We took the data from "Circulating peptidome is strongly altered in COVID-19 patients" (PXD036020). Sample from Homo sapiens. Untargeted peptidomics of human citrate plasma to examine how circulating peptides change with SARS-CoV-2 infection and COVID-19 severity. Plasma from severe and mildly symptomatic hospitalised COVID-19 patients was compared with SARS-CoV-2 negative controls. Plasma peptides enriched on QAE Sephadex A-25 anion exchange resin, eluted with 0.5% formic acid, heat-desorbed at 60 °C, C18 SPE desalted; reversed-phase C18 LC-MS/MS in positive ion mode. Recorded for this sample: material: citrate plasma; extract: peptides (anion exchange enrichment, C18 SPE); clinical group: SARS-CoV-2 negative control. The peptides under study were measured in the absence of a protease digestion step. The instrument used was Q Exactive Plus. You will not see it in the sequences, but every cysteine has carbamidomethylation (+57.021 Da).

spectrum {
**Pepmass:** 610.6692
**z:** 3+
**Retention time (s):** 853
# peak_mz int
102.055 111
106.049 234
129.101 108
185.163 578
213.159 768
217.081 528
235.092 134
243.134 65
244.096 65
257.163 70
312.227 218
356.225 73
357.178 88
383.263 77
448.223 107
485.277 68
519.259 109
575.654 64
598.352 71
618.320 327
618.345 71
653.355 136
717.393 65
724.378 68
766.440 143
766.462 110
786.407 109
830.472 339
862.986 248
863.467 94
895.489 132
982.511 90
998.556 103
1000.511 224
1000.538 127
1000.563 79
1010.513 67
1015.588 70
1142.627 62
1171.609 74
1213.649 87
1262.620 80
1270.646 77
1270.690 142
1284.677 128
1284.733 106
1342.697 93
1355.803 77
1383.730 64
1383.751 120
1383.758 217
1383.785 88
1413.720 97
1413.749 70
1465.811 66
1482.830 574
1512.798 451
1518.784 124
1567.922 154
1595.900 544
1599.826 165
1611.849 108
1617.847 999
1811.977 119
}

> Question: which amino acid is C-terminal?
That is serine (S).

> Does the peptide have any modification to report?
Nope.

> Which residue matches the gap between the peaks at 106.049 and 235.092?
The peaks are 129.043 apart, matching glutamate (E) with residue mass 129.043.

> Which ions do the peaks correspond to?
y1: 106.049
y2: 235.092
y9: 1000.538
y11: 1262.620
y13^2: 724.378
y14: 1518.784
y15: 1617.847
b2: 213.159
b3: 312.227
b4: 383.263
b8: 830.472
b10: 998.556
b14: 1482.830
b15: 1595.900
b16^2: 862.986
y2-H2O: 217.081
y9-H2O: 982.511
y15-H2O: 1599.826
b14-NH3: 1465.811
a2: 185.163
a15: 1567.922
internal IE: 243.134
internal VAGK: 356.225
internal LDQ: 357.178
internal PAKLDQ: 653.355
E immonium: 102.055

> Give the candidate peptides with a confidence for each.
IVVAGKFDPAKLDQIES (prob. 99%)

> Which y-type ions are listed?
y1, y2, y9, y11, y13, y14 and y15.

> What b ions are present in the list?
b2, b3, b4, b8, b10, b14, b15 and b16.